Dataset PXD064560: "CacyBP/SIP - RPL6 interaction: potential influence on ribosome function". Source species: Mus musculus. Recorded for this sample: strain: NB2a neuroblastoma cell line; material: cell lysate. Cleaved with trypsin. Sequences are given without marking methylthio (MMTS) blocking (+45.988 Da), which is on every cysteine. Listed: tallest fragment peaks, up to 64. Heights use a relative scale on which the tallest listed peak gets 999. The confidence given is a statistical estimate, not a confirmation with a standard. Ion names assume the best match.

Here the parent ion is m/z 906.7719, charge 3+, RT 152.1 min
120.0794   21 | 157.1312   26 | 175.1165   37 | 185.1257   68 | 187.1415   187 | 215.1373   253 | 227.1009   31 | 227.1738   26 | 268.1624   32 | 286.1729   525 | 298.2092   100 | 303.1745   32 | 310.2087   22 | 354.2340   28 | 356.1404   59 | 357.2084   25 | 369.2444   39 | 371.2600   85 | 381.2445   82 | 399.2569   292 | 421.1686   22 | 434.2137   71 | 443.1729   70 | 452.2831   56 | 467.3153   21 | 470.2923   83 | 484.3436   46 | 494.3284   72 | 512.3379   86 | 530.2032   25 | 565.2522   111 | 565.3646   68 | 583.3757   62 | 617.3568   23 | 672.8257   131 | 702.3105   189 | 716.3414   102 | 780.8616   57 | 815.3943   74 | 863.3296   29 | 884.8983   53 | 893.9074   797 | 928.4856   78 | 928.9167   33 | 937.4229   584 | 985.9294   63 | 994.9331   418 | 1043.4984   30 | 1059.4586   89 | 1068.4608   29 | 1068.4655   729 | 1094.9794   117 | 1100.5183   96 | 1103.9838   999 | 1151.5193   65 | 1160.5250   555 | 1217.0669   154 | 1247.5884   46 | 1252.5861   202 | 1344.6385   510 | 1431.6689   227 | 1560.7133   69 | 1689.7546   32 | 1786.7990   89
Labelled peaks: [(120.0794, "immonium F"), (157.1312, "int LA-CO"), (175.1165, "y1"), (185.1257, "int LA"), (187.1415, "a2"), (215.1373, "b2"), (227.1009, "int PE"), (227.1738, "int LL"), (268.1624, "b3-H2O"), (286.1729, "b3"), (298.2092, "int LAL"), (303.1745, "y2"), (356.1404, "int PEE"), (369.2444, "int ALLA"), (371.2600, "a4"), (381.2445, "b4-H2O"), (399.2569, "b4"), (421.1686, "int AFDS"), (434.2137, "y3"), (443.1729, "int SPEE"), (484.3436, "a5"), (494.3284, "b5-H2O"), (512.3379, "b5"), (565.2522, "y4"), (565.3646, "b6-H2O"), (583.3757, "b6"), (672.8257, "y11²⁺"), (702.3105, "y5"), (716.3414, "y12²⁺"), (780.8616, "y13²⁺"), (815.3943, "y6"), (884.8983, "y15-H2O²⁺"), (893.9074, "y15²⁺"), (928.9167, "y16-NH3²⁺"), (937.4229, "y16²⁺"), (985.9294, "y17-H2O²⁺"), (994.9331, "y17²⁺"), (1043.4984, "y8"), (1059.4586, "y18-H2O²⁺"), (1068.4655, "y18²⁺"), (1094.9794, "y19-H2O²⁺"), (1100.5183, "y9"), (1103.9838, "y19²⁺"), (1151.5193, "y20-H2O²⁺"), (1160.5250, "y20²⁺"), (1217.0669, "y21²⁺"), (1247.5884, "y10"), (1252.5861, "y22²⁺"), (1344.6385, "y11"), (1431.6689, "y12"), (1560.7133, "y13"), (1689.7546, "y14"), (1786.7990, "y15")]
Candidate: TLALLAFDSPEESPFGDLLHMMQR (very high, 99%)
Modifications: none
Formula: C121H188N30O37S2
Calculated mass: 2717.3193 Da
Backbone bonds with an ion: 21 of 23
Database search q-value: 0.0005
Protein match: Glucose-induced degradation protein 8 homolog (Gid8, Q9D7M1)
Protein positions: 146-169
Precursor neutral mass: 2717.294 Da
Order not fixed by the main ion series: T1-L2, D17-L18